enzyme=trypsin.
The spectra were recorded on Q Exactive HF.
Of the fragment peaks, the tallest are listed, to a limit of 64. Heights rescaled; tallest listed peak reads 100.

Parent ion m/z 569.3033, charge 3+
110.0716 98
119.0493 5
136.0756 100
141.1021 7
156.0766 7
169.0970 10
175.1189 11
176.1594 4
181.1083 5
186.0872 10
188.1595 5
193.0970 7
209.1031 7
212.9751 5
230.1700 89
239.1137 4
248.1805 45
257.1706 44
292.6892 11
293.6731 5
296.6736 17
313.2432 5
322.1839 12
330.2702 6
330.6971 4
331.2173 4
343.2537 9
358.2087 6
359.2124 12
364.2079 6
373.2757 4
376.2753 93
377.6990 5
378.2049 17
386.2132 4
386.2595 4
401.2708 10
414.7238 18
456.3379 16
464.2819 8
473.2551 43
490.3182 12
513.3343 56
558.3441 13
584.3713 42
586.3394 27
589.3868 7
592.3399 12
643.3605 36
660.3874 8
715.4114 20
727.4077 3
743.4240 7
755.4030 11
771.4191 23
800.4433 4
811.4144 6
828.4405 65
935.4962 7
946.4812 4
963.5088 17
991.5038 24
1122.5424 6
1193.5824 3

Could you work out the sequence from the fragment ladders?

Since the precursor at m/z 569.3033 has charge 3+, its neutral mass is 1704.888 Da.

Take water plus a proton (19.018) as the start and read the y series from the C-terminus:
y1 376.2753: +357.2575 = K(+229.16)
y2 513.3343: +137.0590 = H
y3 584.3713: +71.0370 = A
y4 715.4114: +131.0401 = M
y6 935.4962: +220.0848 = a gap that fits G + Y (order open)
Delta (MH+ - last y): 770.40 = a gap that this step does not resolve

The b ions, taken from the N-terminus, build up from a proton (1.007):
b1 359.2124: +358.2051 = E with the terminal +229.16
b2 473.2551: +114.0427 = N
b3 586.3394: +113.0843 = L/I
b4 643.3605: +57.0211 = G
b5 771.4191: +128.0586 = Q
b6 828.4405: +57.0214 = G
b7 991.5038: +163.0633 = Y
b8 1122.5424: +131.0386 = M
b9 1193.5824: +71.0400 = A
Difference between MH+ less water and the last b ion: 494.30 = a gap that fits H + K(+229.16) (order open)

The peptide matched here is (+229.16)-ENLGQGYMAHK(+229.16); its mass is calculated as 1704.902 Da. Caveat: nothing in these steps tells L from I.

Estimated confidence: 99%
Identified fragments: 110.0716 = imm H; 136.0756 = imm Y; 181.1083 = int AH-28; 186.0872 = int GQ; 209.1031 = int AH; 230.1700 = tag ion; 257.1706 = y(2)^2+; 292.6892 = y(3)^2+; 331.2173 = a(1); 358.2087 = y(4)^2+; 359.2124 = b(1); 376.2753 = y(1); 473.2551 = b(2); 513.3343 = y(2); 558.3441 = a(3); 584.3713 = y(3); 586.3394 = b(3); 643.3605 = b(4); 715.4114 = y(4); 743.4240 = a(5); 771.4191 = b(5); 800.4433 = a(6); 811.4144 = b(6)-17; 828.4405 = b(6); 935.4962 = y(6); 963.5088 = a(7); 991.5038 = b(7); 1122.5424 = b(8); 1193.5824 = b(9)